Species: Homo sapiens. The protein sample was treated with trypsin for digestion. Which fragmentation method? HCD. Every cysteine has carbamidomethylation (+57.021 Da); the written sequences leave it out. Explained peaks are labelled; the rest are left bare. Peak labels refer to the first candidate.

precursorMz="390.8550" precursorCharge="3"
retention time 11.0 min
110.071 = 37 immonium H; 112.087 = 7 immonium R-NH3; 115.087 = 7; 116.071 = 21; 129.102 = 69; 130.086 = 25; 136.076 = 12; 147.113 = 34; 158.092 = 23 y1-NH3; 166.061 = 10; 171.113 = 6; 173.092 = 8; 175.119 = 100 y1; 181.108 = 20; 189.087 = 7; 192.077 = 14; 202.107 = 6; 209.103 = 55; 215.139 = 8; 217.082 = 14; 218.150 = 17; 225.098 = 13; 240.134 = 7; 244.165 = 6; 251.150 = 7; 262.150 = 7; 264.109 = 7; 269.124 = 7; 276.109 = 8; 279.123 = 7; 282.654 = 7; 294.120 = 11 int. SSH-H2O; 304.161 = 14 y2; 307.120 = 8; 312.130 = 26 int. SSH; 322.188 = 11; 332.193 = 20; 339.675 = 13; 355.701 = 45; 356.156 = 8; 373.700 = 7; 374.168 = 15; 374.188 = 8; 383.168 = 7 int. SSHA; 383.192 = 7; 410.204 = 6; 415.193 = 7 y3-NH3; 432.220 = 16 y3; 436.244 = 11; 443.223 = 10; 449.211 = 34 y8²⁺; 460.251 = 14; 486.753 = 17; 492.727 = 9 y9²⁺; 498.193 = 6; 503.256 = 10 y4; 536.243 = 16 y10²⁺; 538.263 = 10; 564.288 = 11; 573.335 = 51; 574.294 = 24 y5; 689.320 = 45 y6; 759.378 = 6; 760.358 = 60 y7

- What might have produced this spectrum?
  VSSHAN[Deamidated]AAQER, almost certain, 99%

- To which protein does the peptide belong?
  Caveolae-associated protein 3 (CAVIN3, Q969G5), residues 88 to 98.

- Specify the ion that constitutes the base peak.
  That peak, m/z 175.119, is y1: the last residue (R), charge 1+.